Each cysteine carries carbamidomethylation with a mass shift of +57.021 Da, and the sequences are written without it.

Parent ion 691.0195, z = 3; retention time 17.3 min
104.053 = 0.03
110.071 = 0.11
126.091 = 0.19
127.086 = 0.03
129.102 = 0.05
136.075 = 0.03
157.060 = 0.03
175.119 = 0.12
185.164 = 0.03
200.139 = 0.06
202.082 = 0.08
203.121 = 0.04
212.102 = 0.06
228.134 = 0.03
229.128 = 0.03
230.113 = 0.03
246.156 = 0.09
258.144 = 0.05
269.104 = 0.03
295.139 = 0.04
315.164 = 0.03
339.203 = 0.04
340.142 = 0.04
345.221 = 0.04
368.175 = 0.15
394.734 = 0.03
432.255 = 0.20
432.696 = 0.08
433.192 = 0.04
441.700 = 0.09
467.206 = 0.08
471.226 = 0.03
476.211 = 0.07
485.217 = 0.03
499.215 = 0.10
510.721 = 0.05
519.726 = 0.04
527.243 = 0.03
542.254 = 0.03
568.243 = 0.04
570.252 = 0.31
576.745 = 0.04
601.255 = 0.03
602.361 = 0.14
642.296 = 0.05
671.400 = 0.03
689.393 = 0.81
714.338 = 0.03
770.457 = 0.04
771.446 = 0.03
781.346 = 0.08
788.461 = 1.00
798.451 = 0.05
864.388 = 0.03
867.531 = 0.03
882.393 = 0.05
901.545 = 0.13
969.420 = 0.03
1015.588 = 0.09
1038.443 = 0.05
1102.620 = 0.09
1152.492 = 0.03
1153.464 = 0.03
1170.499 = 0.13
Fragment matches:
ion	m/z
y1	175.119
y2	246.156
y3	345.221
y4	432.255
y5	602.361
y6	689.393
y7	788.461
y7²⁺	394.734
y8	901.545
y9	1015.588
y10	1102.620
b3	368.175
b4	499.215
b5	570.252
b7	781.346
b8	882.393
b8²⁺	441.700
b9	969.420
b9²⁺	485.217
b11	1170.499
b12²⁺	642.296
y2-NH3	229.128
y7-H2O	770.457
b8-H2O	864.388
b8-H2O²⁺	432.696
b8-NH3²⁺	433.192
b9-H2O²⁺	476.211
b10-H2O	1038.443
b10-H2O²⁺	519.726
b11-H2O	1152.492
b11-NH3	1153.464
b11-H2O²⁺	576.745
a2	203.121
a5	542.254
int. NI-CO	200.139
int. SN	202.082
int. PN	212.102
int. NI	228.134
int. SK(ac)	258.144
int. HM	269.104
int. SNI	315.164
int. HMA	340.142
int. PNTSSN	601.255
imm(M)	104.053
imm(H)	110.071
imm(K(ac)-NH3)	126.091
Top candidate: MVHMAPNTSSNIVSK(ac)SVAR
Estimated confidence: confident
Modified residues: acetylation on K15
Formula: C86H147N27O28S2
Theoretical neutral mass: 2070.0350 Da
Precursor error: +0.8 ppm
Explained intensity: 88%
Bonds covered: 15 of 18
Source protein: Fe-S cluster assembly protein SufB (SCO1925, Q9XAD1)
Position in protein: 339-357
Organism: Streptomyces coelicolor
Observed mass: 2070.037 Da

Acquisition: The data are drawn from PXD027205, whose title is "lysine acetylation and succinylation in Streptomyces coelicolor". The analysed material came from Streptomyces coelicolor. Conditions of this sample: strain: M145; material: mycelium cells; medium: TSB with 50 mM glucose; time: log phase, 2 days. Digested with trypsin. Run on Q Exactive HF-X, fragmented with HCD.